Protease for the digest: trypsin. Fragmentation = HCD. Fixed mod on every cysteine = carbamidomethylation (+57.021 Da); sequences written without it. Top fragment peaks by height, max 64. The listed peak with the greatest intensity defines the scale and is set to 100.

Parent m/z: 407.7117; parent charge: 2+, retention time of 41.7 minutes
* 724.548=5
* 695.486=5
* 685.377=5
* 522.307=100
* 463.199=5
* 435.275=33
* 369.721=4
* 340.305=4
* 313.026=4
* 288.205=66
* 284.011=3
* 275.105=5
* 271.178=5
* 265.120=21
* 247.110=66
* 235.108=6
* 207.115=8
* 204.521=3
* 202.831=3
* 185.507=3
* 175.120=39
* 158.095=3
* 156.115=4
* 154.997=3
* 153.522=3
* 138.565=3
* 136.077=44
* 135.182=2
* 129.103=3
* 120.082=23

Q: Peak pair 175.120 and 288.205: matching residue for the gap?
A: For a gap of 113.085, the match is leucine or isoleucine (L/I), with residue mass 113.084.

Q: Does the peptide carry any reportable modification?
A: Nope.

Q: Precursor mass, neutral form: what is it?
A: 813.409 Da, from (m/z − 1.00728) × 2.

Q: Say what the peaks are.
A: 175.120 -> y1+; 288.205 -> y2+; 435.275 -> y3+; 522.307 -> y4+; 685.377 -> y5+; 158.095 -> y1-NH3+; 271.178 -> y2-NH3+; 275.105 -> b2-H2O+; 265.120 -> a2+; 207.115 -> int SF-CO; 235.108 -> int SF; 120.082 -> F immonium; 136.077 -> Y immonium

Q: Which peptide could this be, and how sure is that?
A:
1. EYSFLR - 0.99

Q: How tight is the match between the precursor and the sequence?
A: We calculate m/z 407.7083, so the error is +8.3 ppm.

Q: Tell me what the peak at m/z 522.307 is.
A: m/z 522.307 is identified as y4+, representing the last 4 residues (SFLR), charge 1+.

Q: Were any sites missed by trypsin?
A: No missed cleavages.

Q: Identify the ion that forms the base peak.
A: That's y4+ at m/z 522.307, in other words the last 4 residues (SFLR), charge 1+.